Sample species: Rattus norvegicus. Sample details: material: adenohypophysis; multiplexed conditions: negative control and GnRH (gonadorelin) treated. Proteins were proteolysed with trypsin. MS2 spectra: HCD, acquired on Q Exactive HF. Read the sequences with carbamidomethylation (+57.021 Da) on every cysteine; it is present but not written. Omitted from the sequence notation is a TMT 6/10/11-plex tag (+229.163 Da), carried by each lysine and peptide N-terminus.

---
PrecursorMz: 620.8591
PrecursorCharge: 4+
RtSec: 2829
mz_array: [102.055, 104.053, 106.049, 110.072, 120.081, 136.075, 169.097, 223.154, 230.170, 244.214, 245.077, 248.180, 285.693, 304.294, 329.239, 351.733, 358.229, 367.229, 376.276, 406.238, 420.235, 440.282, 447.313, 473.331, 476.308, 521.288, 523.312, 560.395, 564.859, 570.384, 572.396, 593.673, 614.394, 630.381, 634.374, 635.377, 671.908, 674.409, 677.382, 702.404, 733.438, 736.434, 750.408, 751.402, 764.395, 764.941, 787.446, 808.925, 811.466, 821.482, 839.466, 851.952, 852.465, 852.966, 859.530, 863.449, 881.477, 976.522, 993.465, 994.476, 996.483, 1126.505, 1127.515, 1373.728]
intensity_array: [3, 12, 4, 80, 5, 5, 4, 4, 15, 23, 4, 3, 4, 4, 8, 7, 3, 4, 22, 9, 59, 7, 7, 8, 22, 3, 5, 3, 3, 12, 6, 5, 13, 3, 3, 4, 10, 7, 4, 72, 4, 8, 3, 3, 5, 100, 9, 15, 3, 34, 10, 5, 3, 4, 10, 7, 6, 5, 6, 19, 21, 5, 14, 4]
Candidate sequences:
1. VFPEHIGEDVLRPAMLAK, 99%
Monoisotopic mass: 2479.4027 Da; From protein: KIF-binding protein (Kifbp, Q4G074); Location: 526-543; Protein's organism: Rattus norvegicus; Measured neutral mass: 2479.407 Da; Order not fixed by the main ion series: P3-E4, L11-R12, P13-M15
Annotation: immonium E at 102.055, immonium M at 104.053, immonium H at 110.072, immonium F at 120.081, int(PA) at 169.097, intact tag at 230.170, int(ED) at 245.077, b1 at 329.239, y1 at 376.276, b5^2 at 420.235, y2 at 447.313, b2 at 476.308, y3 at 560.395, y8^2 at 564.859, y14^3 at 593.673, y9^2 at 614.394, y10^2 at 671.908, y4-NH3 at 674.409, b4 at 702.404, y11^2 at 736.434, y12^2 at 764.941, a5 at 811.466, y13^2 at 821.482, b5 at 839.466, y6 at 859.530